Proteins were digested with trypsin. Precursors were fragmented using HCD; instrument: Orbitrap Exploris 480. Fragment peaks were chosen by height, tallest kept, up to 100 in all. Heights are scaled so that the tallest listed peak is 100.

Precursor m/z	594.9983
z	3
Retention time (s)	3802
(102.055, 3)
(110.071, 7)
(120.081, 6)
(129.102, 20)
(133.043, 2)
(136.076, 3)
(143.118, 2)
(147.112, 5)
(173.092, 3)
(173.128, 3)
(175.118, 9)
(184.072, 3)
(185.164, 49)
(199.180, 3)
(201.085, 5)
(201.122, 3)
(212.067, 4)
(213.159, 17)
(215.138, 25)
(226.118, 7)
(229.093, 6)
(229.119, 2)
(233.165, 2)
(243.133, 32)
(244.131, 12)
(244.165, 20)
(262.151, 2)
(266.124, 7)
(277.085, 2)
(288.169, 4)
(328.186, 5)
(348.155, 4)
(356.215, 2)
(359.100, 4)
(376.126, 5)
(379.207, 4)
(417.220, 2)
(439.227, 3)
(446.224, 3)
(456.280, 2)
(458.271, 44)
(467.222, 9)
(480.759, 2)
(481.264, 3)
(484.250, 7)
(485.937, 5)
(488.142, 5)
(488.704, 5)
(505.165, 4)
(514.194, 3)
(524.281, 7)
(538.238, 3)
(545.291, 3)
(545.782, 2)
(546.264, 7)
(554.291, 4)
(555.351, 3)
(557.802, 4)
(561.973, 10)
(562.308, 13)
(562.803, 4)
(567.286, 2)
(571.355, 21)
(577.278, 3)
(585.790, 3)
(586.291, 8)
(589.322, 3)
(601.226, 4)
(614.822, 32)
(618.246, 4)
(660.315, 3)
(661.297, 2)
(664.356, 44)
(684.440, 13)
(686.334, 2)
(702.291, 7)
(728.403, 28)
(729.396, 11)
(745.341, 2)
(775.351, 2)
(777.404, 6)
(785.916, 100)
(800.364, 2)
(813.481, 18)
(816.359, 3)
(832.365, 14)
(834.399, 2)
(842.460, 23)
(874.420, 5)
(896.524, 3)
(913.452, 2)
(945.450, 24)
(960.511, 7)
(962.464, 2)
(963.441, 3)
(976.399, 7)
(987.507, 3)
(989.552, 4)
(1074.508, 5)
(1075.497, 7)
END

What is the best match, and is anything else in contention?
- VLDKVNAIIRDEQNR [near certain, 99%]

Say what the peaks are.
y(1) 175.12 | y(3) 417.22 | y(4) 546.26 | y(9)++ 557.80 | y(10)++ 614.82 | y(11)++ 664.36 | y(12)++ 728.40 | y(12)+++ 485.94 | y(13)++ 785.92 | y(13)+++ 524.28 | y(14)++ 842.46 | y(14)+++ 561.97 | b(2) 213.16 | b(3) 328.19 | b(4) 456.28 | b(5) 555.35 | y(6)-NH3 800.36 | y(7)-NH3 913.45 | y(13)-NH3++ 777.40 | a(2) 185.16 | precursor-NH3+++ 589.32 | Imm-E 102.06 | y(14)+++ isotope 562.31
Probably co-isolated: IELGDDVSDPK [z=2] - y(1) 147.11 | b(2) 243.13 | y(2) 244.17 | b(3) 356.22 | y(4) 446.22 | y(5) 545.29 | y(6) 660.32 | y(8) 832.37 | y(9) 945.45